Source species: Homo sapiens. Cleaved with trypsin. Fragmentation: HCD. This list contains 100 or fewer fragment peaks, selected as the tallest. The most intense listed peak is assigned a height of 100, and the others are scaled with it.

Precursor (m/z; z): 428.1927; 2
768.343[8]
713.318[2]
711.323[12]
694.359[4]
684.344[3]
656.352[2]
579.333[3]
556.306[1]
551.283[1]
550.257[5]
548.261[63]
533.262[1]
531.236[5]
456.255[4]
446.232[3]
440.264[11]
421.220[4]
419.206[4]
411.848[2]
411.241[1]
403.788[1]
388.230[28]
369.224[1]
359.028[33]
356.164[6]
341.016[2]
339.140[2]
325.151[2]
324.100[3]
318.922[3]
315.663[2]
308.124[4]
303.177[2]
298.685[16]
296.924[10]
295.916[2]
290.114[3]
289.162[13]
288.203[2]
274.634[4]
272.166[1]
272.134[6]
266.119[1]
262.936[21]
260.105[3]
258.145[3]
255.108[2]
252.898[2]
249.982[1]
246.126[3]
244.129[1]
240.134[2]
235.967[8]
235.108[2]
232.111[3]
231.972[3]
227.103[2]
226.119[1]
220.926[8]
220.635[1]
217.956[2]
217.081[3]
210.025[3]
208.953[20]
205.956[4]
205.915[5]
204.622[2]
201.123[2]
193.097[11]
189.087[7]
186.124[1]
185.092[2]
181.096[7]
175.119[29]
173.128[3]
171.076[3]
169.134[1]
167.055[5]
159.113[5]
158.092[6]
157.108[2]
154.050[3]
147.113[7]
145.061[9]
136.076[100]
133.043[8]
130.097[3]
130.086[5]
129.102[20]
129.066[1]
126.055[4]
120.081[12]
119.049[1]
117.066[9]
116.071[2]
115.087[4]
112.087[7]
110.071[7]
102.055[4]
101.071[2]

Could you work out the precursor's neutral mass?
Using (m/z − 1.00728) × 2, the mass is 854.371 Da.

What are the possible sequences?
SGYC[Carbamidomethyl]VNR (prob. 99%)

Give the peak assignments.
imm Y: 136.076
y4+: 548.261
y1+: 175.119
y3+: 388.230
y2+: 289.162
y5+: 711.323
b2+: 145.061
a2+: 117.066
y6+: 768.343
imm C(cam): 133.043
imm R-NH3: 112.087
y2-NH3+: 272.134
y1-NH3+: 158.092
y5++: 356.164
y4-NH3+: 531.236
b3+: 308.124
y4++: 274.634
internal YC[Carbamidomethyl]: 324.100
internal C[Carbamidomethyl]V-CO: 232.111
b3-H2O+: 290.114
internal C[Carbamidomethyl]V: 260.105
y1-H2O+: 157.108
y4-NH3++: 266.119

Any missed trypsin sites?
No missed cleavages.

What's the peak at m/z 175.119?
The ion y1+ gives the peak at m/z 175.119; it corresponds to the last residue (R), charge 1+.

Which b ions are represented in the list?
b2 and b3.